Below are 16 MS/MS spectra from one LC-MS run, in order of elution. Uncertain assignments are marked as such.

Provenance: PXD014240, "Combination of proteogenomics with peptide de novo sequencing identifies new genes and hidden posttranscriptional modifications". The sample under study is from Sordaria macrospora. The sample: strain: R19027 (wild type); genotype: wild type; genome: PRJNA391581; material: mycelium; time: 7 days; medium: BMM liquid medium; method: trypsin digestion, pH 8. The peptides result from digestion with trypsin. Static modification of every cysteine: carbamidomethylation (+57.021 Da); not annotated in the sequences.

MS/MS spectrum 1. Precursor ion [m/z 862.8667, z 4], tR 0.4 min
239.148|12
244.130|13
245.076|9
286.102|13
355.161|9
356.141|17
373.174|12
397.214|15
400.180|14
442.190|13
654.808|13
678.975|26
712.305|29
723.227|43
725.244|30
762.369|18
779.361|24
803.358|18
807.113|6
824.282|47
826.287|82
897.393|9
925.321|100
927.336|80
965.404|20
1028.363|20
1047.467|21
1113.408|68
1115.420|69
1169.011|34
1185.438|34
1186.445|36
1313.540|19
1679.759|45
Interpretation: no confident match

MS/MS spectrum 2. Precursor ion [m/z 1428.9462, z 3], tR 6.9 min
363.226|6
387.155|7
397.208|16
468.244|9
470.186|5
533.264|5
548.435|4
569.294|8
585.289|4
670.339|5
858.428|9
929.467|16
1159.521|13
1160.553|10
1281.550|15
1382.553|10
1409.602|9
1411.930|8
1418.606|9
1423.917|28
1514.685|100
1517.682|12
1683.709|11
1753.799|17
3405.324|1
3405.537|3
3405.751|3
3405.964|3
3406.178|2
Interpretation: no reliable match

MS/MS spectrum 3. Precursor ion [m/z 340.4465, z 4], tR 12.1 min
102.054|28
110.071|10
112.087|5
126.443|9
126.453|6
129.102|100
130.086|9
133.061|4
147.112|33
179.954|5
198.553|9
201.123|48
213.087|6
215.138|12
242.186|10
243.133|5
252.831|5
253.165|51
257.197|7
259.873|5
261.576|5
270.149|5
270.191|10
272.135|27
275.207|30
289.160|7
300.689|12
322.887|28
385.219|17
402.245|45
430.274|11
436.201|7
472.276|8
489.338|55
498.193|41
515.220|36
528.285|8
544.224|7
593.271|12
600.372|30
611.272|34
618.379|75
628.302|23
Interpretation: unidentified

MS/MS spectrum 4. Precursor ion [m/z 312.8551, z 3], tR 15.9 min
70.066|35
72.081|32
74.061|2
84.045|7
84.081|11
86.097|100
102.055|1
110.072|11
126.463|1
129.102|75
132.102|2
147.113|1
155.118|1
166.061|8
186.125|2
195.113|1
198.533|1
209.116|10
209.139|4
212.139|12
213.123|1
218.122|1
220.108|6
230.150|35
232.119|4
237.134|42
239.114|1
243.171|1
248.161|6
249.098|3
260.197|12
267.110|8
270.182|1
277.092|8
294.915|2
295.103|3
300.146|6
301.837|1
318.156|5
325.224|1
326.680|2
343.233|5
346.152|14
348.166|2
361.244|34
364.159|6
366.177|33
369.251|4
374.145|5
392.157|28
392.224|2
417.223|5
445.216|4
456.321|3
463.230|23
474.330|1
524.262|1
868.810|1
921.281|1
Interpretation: unassigned

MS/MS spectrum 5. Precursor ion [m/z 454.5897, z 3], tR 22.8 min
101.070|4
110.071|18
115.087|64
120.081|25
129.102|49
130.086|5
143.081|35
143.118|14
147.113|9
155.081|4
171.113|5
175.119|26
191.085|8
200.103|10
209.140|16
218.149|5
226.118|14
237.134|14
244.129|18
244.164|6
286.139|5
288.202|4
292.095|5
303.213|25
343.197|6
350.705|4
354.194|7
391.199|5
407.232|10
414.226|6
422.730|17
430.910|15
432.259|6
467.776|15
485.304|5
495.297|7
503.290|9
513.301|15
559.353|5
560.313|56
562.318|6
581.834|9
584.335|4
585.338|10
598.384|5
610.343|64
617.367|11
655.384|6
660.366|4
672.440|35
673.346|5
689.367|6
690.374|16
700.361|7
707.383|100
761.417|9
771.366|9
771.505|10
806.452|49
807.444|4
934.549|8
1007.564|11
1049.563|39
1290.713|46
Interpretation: not identified

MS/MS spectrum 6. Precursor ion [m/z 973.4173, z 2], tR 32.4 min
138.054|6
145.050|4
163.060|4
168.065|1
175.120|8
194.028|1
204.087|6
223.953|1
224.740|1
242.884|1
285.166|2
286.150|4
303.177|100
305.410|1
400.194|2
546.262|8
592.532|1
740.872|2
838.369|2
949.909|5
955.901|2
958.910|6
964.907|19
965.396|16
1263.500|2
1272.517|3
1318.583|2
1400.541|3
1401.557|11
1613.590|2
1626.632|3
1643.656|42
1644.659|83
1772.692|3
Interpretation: no confident match

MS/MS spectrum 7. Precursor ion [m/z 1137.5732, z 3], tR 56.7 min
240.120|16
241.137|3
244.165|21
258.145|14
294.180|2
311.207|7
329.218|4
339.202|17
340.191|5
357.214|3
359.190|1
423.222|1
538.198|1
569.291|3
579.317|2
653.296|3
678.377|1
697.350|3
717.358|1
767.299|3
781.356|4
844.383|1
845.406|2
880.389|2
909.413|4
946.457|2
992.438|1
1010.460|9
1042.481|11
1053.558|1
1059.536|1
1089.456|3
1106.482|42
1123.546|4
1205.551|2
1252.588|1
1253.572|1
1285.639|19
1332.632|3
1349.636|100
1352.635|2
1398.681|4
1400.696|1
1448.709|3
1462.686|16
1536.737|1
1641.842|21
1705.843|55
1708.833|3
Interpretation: unknown

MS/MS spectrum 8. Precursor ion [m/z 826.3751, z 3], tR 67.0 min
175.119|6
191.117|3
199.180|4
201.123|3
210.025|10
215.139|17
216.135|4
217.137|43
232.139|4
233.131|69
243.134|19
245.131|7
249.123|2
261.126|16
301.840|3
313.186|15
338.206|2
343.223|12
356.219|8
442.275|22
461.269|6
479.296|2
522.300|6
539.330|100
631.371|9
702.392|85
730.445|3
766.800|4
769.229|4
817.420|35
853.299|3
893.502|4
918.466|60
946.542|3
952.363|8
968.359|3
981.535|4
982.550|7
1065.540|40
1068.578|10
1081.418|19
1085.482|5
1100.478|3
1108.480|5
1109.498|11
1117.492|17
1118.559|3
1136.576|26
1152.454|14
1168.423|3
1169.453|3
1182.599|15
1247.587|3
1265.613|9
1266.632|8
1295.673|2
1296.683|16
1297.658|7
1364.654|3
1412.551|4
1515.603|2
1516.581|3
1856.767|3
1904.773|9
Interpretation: no confident match

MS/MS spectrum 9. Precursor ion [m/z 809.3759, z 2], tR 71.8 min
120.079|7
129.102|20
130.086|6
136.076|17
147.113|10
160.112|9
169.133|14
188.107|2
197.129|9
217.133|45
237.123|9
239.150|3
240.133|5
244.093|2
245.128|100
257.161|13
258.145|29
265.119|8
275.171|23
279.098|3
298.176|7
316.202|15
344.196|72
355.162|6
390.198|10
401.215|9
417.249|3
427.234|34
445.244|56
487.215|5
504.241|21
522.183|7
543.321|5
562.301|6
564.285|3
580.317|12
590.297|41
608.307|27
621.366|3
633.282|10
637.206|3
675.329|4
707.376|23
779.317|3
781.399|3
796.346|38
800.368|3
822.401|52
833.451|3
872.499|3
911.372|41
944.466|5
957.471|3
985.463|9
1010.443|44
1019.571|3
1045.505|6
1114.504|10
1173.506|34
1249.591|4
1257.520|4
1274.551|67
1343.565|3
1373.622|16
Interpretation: no peptide assigned

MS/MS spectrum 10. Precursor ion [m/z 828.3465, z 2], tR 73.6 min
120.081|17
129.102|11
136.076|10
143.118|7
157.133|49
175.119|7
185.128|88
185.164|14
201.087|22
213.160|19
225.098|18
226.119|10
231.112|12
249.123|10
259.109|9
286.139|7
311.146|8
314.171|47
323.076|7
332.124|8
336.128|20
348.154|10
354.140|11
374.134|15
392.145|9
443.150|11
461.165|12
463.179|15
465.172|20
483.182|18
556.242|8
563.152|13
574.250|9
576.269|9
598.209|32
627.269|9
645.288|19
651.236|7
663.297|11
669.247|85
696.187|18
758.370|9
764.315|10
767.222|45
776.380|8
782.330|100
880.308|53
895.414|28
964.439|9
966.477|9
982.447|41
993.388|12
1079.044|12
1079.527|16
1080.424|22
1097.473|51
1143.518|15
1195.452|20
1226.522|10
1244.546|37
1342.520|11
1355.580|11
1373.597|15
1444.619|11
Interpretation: no reliable match

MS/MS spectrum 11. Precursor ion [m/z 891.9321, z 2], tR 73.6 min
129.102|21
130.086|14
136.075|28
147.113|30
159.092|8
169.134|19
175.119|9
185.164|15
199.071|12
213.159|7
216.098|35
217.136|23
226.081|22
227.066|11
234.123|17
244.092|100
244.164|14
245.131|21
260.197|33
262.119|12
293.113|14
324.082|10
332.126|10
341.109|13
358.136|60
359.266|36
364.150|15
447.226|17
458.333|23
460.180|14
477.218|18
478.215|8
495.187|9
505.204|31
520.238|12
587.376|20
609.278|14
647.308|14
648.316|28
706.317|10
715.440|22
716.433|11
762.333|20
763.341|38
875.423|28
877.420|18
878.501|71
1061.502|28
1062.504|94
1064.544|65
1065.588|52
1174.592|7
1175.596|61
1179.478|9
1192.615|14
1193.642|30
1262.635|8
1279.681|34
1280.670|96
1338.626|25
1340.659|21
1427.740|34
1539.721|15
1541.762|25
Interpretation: unidentified
Some peaks fit a peptide that may have been co-isolated: IMAEYIWIDAEGNTR, 2+, precursor 891.43. Ions: 175.119: y(1), 245.131: b(2), 647.308: y(6), 762.333: y(7), 875.423: y(8), 1061.502: y(9), 1174.592: y(10)

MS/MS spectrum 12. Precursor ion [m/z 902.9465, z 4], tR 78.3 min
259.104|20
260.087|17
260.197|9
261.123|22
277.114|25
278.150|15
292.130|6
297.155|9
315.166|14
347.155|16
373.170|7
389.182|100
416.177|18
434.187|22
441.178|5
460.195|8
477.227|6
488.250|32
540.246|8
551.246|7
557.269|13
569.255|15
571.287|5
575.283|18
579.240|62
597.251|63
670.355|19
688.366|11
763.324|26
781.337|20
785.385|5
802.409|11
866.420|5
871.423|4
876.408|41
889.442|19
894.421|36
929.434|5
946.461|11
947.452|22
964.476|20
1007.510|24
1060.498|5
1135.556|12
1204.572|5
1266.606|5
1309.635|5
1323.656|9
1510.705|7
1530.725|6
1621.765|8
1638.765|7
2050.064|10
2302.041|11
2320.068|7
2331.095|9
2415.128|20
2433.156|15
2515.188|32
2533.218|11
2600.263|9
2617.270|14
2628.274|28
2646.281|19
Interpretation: none found

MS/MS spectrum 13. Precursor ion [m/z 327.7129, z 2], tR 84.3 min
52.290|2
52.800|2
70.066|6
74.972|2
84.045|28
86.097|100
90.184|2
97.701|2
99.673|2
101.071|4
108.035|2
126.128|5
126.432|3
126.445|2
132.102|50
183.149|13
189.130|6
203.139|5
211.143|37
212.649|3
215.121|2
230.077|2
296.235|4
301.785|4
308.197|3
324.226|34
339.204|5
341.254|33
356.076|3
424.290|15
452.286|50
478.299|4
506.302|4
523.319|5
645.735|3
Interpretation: unknown

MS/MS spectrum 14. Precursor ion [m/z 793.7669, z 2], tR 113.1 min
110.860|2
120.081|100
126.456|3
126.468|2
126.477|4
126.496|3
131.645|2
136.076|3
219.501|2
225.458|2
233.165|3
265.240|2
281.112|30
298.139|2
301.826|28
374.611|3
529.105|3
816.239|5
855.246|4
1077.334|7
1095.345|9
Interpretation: no confident match

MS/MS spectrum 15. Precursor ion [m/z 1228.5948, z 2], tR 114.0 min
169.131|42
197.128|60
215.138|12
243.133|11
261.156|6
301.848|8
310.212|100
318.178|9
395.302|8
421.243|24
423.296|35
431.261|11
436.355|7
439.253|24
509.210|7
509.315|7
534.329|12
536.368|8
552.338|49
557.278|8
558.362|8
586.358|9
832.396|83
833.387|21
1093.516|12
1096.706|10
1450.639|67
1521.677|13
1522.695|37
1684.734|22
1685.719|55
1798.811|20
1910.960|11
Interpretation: no confident match

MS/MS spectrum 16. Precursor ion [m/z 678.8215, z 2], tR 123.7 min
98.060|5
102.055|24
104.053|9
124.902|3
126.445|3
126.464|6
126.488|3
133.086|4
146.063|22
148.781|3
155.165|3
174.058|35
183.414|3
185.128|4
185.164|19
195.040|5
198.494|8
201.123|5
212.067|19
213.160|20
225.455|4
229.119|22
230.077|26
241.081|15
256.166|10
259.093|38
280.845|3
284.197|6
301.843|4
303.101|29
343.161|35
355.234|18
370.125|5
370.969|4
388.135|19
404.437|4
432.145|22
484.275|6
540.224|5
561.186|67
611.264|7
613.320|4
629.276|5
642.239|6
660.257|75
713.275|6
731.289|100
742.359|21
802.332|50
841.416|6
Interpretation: none found